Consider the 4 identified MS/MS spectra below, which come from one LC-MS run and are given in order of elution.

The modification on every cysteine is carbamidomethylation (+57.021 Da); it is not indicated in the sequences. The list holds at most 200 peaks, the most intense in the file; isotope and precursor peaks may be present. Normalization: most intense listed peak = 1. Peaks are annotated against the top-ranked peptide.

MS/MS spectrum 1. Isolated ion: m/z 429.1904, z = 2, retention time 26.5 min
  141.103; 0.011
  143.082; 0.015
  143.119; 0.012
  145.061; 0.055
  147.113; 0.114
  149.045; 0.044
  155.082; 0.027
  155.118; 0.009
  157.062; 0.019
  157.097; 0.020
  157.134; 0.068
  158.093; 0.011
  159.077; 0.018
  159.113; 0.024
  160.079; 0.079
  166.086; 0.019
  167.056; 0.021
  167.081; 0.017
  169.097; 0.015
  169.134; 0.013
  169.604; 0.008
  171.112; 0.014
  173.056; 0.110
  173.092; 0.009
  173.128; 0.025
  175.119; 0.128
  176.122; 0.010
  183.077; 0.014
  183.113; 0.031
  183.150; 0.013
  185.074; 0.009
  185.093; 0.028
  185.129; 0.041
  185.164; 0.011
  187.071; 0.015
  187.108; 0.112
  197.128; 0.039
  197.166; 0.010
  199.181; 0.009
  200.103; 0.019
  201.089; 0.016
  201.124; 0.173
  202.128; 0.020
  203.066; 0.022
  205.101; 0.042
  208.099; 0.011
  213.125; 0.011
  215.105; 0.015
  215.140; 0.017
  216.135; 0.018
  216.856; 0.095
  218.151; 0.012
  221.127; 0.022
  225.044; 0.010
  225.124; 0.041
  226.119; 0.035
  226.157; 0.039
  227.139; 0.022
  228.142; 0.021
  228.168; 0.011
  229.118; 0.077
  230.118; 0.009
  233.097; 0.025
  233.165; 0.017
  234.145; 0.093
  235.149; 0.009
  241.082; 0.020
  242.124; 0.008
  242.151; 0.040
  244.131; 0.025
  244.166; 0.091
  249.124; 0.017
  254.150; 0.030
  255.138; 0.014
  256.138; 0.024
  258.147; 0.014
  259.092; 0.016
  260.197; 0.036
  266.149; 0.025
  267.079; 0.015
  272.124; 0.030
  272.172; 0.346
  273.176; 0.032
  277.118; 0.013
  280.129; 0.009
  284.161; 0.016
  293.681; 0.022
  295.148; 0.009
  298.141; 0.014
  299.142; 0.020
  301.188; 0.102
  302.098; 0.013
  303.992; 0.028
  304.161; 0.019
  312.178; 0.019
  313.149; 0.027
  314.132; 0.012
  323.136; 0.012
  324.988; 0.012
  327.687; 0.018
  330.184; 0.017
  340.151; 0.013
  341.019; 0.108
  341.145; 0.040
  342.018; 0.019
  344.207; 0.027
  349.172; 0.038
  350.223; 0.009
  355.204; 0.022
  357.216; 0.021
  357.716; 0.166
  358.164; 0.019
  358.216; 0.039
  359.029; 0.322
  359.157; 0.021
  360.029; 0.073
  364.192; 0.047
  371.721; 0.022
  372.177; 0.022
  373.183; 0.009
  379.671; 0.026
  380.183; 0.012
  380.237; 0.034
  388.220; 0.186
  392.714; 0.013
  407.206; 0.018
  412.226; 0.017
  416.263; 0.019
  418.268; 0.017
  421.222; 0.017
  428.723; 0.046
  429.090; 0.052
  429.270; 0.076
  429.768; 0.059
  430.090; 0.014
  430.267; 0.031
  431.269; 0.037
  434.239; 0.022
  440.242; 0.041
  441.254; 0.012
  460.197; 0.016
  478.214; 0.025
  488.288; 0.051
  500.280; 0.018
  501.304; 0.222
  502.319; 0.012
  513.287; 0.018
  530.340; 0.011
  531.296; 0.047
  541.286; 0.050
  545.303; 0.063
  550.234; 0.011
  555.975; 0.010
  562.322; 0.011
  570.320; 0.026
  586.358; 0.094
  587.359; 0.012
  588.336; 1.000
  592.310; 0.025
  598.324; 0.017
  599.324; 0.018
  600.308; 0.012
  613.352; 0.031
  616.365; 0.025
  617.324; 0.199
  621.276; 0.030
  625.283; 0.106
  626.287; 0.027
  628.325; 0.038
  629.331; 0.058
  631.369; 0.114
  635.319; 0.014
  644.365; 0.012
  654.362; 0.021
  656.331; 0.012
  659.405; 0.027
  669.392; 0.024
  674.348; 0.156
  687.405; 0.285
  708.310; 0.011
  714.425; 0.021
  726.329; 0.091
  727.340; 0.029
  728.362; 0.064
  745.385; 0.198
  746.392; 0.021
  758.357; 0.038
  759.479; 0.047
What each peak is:
147.11,y1 +K
234.15,y2 +S
349.17,y3 +D
478.21,y4 +E
625.28,y5 +F
313.15,y5(2+)
726.33,y6 +T
233.10,b2 +MT
216.14,y2-H2O
205.10,a2
235.15,y2 M+1
626.29,y5 M+1
Suggested sequence: MTFEDSK
Assignment confidence: fairly high
Molecular formula: C36H56N8O14S
Precursor mass error: +3.0 ppm
Cleavages seen: 6 of 6

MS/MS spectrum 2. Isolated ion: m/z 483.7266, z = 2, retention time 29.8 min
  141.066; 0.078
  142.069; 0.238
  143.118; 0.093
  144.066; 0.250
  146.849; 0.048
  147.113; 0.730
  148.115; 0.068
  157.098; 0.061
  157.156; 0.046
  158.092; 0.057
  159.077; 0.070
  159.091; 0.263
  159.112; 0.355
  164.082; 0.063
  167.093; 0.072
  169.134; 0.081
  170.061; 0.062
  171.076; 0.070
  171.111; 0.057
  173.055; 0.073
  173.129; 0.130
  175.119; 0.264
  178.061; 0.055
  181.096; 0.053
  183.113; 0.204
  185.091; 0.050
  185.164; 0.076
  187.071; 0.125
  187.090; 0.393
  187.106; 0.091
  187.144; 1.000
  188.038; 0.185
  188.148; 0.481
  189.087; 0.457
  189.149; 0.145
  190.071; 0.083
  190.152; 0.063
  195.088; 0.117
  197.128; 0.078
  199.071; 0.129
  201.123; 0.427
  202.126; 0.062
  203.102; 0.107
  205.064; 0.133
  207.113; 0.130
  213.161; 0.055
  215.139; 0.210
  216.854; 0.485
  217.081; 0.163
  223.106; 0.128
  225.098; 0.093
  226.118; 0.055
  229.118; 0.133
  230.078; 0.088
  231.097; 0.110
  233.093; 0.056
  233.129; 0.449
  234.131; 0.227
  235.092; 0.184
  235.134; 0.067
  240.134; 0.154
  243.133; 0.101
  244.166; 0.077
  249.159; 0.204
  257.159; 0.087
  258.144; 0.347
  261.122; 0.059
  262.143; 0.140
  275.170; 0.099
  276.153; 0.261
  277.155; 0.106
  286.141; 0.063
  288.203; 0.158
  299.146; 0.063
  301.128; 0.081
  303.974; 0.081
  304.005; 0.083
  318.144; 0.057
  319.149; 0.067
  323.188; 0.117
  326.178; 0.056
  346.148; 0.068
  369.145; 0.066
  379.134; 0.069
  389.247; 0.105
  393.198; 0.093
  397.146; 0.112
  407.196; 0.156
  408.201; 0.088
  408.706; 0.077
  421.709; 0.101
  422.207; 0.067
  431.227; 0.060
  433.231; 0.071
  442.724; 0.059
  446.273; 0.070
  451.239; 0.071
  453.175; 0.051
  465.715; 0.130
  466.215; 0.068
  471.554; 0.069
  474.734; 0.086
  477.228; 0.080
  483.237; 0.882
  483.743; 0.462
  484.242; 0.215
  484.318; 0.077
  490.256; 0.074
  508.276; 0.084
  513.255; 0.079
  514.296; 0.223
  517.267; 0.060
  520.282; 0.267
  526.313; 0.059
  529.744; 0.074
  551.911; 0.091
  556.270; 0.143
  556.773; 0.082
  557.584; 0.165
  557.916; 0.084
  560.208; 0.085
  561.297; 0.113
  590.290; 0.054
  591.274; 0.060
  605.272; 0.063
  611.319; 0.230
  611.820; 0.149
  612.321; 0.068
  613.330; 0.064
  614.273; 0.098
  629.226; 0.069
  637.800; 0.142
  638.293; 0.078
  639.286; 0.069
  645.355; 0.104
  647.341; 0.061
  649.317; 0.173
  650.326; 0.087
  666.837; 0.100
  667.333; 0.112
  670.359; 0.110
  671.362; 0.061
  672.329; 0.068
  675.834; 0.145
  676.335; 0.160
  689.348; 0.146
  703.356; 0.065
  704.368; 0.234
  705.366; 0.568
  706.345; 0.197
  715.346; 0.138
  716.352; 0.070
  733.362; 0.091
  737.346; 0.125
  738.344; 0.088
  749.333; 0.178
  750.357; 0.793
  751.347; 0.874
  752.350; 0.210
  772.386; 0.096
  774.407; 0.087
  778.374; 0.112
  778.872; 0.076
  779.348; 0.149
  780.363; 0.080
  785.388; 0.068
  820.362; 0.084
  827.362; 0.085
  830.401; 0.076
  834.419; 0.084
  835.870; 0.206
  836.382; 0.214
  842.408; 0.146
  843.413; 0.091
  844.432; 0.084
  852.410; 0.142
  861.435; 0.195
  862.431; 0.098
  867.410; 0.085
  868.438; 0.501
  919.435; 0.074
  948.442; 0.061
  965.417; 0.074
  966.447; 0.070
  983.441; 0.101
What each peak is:
147.11,y1 +K
276.15,y2 +E
407.20,y3 +M
520.28,y4 +L
649.32,y5 +E
750.36,y6 +T
217.08,b2 +DT
258.14,y2-H2O
199.07,b2-H2O
189.09,a2
966.45,parent
148.12,y1 M+1
277.16,y2 M+1
408.20,y3 M+1
650.33,y5 M+1
Suggested sequence: DTTELMEK
Assignment confidence: high
Molecular formula: C39H67N9O17S
Precursor mass error: +1.1 ppm
Cleavages seen: 6 of 7

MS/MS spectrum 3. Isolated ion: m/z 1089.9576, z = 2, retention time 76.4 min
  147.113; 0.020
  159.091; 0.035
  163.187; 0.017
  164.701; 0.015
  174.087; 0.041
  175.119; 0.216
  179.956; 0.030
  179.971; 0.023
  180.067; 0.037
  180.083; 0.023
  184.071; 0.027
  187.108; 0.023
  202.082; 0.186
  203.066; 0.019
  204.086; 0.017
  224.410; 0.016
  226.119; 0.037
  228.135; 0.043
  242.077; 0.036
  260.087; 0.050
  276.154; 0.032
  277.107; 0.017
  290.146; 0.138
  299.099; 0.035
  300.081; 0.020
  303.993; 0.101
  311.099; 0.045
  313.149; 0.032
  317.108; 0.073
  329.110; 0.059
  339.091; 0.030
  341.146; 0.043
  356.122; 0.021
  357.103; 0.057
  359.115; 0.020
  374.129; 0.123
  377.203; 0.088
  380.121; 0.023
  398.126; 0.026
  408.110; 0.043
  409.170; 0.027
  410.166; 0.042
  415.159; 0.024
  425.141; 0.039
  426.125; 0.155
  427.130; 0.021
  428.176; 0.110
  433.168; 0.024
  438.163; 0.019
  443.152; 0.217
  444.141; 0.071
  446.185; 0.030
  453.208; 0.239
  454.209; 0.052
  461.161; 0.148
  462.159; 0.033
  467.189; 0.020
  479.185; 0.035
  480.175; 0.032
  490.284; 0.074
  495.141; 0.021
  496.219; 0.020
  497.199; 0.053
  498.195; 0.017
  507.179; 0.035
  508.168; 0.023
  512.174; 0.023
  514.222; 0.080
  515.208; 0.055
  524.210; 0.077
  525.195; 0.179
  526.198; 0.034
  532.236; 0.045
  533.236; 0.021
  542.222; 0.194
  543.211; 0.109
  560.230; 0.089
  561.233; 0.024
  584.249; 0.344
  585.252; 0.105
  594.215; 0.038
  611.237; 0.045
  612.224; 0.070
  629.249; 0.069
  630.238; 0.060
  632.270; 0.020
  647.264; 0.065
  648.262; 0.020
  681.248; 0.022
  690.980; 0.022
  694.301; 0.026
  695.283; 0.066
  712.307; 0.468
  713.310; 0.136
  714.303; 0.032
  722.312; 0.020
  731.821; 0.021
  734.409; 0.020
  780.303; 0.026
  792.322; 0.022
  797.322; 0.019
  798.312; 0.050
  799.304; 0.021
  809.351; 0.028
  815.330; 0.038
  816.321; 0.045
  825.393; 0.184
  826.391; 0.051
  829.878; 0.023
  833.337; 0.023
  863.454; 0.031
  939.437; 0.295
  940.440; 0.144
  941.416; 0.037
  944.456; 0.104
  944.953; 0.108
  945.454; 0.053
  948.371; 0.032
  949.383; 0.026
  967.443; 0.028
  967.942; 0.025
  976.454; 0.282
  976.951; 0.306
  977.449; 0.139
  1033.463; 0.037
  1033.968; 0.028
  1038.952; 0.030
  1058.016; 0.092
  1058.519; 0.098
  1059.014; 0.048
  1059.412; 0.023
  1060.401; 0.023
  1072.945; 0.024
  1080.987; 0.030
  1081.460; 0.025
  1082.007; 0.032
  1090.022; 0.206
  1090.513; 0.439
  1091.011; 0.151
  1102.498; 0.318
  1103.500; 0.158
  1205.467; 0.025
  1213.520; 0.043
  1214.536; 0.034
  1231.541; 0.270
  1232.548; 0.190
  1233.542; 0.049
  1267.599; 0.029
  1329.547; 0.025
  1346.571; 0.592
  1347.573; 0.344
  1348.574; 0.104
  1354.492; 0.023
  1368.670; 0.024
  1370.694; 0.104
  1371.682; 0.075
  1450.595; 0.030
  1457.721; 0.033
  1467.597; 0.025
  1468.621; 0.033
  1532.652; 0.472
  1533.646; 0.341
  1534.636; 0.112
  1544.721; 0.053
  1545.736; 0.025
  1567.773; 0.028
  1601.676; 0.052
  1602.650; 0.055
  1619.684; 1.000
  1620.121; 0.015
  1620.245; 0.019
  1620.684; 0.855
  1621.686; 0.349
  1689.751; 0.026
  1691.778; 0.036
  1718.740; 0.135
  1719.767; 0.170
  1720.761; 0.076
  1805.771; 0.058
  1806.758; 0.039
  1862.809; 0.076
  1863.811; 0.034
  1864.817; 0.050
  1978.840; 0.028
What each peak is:
175.12,y1 +R
290.15,y2 +D
453.21,y3 +Y
584.25,y4 +M
712.31,y5 +Q
825.39,y6 +I
939.44,y7 +N
1102.50,y8 +Y
1231.54,y9 +E
1346.57,y10 +D
1532.65,y11 +W
1619.68,y12 +S
1718.74,y13 +V
1805.77,y14 +S
1862.81,y15 +G
202.08,b2 +NS
317.11,b3 +D
374.13,b4 +G
461.16,b5 +S
560.23,b6 +V
647.26,b7 +S
833.34,b8 +W
948.37,b9 +D
1467.60,b13
694.30,y5-H2O
695.28,y5-NH3
1213.52,y9-H2O
1329.55,y10-NH3
1601.68,y12-H2O
1602.65,y12-NH3
184.07,b2-H2O
299.10,b3-H2O
300.08,b3-NH3
356.12,b4-H2O
357.10,b4-NH3
443.15,b5-H2O
444.14,b5-NH3
542.22,b6-H2O
543.21,b6-NH3
629.25,b7-H2O
630.24,b7-NH3
815.33,b8-H2O
816.32,b8-NH3
1059.41,b10-H2O
174.09,a2
433.17,a5
532.24,a6
187.11,int SV
203.07,int SD
228.14,int NI
242.08,int SDG-H2O
260.09,int SDG
594.22,int WDEY
159.09,imm(W)
454.21,y3 M+1
533.24,a6 M+1
561.23,b6 M+1
585.25,y4 M+1
648.26,b7 M+1
713.31,y5 M+1
826.39,y6 M+1
940.44,y7 M+1
1103.50,y8 M+1
1232.55,y9 M+1
1233.54,y9 M+2
1347.57,y10 M+1
1348.57,y10 M+2
1533.65,y11 M+1
1534.64,y11 M+2
1620.68,y12 M+1
1621.69,y12 M+2
1863.81,y15 M+1
1864.82,y15 M+2
Suggested sequence: NSDGSVSWDEYNIQMYDR
Assignment confidence: high
Molecular formula: C92H131N25O35S
Precursor mass error: +2.1 ppm
Cleavages seen: 16 of 17

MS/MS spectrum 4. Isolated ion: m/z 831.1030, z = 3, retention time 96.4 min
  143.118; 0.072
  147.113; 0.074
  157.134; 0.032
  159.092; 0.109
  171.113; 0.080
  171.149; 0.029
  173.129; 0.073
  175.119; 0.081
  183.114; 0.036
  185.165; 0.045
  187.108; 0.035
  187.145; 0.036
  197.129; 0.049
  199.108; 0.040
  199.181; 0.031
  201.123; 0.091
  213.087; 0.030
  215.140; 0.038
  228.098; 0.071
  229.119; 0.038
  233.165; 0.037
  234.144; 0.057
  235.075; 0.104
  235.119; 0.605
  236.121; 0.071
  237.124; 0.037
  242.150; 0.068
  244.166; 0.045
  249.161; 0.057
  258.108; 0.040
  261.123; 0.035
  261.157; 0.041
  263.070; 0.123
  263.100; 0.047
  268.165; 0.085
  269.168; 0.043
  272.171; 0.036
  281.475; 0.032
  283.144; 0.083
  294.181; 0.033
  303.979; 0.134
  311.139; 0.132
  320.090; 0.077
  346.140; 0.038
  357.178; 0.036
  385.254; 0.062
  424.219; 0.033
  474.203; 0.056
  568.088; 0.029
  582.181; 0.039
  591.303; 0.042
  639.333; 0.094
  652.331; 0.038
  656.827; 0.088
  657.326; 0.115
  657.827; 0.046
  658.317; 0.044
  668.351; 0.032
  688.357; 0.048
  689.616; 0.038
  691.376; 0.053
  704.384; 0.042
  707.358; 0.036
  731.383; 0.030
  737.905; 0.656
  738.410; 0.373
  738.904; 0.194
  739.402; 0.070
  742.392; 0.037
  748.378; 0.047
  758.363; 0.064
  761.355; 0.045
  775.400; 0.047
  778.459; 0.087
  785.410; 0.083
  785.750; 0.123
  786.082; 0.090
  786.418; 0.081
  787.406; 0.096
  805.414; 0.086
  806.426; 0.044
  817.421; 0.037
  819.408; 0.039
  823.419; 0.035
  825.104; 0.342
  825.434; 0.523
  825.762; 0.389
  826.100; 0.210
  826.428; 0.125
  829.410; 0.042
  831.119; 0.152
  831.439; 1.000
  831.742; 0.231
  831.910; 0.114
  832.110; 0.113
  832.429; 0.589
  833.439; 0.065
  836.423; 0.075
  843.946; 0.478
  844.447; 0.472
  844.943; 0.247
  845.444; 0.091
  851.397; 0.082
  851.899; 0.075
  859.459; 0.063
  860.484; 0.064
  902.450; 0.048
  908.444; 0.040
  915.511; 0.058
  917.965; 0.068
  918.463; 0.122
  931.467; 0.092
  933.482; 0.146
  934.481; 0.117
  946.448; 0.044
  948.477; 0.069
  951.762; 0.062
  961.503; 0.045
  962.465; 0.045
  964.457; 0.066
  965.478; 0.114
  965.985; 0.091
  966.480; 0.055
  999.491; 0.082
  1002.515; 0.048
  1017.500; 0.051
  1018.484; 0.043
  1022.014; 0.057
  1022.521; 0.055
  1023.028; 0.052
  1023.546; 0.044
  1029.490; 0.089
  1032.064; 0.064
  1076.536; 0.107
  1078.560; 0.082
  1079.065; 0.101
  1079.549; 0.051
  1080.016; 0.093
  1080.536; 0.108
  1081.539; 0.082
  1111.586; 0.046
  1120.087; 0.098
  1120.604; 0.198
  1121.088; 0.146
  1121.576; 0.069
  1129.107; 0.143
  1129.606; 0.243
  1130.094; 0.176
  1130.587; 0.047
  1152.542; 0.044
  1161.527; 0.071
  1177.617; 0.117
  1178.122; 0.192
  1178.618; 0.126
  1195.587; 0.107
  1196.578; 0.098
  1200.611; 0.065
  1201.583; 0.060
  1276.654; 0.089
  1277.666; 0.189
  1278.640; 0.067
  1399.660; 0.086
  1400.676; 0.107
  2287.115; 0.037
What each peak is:
175.12,y1 +R
272.17,y2 +P
385.25,y3 +L
688.36,y6 +SSE
737.91,y12(2+)
843.95,y14(2+) +PD
965.48,y16(2+) +QD
1022.01,y17(2+) +L
1078.56,y18(2+) +L
1129.11,y19(2+) +T
1177.62,y20(2+) +P
785.41,y20(3+)
235.12,b2 +HP
805.41,b7
1017.50,b9 +PD
1120.09,y19-H2O(2+)
787.41,b7-H2O
999.49,b9-H2O
825.10,parent-H2O(3+)
357.18,int LQD
236.12,b2 M+1
738.41,y12(2+) M+1
785.75,y20(3+) M+1
786.08,y20(3+) M+2
786.42,y20(3+) M+3
825.43,parent-H2O(3+) M+1
825.76,parent-H2O(3+) M+2
826.10,parent-H2O(3+) M+3
844.45,y14(2+) M+1
844.94,y14(2+) M+2
845.44,y14(2+) M+3
965.99,y16(2+) M+1
966.48,y16(2+) M+2
1022.52,y17(2+) M+1
1023.03,y17(2+) M+2
1079.07,y18(2+) M+1
1129.61,y19(2+) M+1
1178.12,y20(2+) M+1
1178.62,y20(2+) M+2
Suggested sequence: HPTLLQDPDLRQFLESSELPR
Assignment confidence: high
Molecular formula: C110H175N31O35
Precursor mass error: +0.2 ppm
Cleavages seen: 11 of 20

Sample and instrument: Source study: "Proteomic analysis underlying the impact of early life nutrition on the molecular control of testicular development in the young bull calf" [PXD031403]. The analysed material came from Bos taurus. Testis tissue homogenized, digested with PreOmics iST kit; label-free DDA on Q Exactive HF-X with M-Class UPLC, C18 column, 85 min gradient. Enzymatic digestion was performed using trypsin. The fragmentation method was HCD.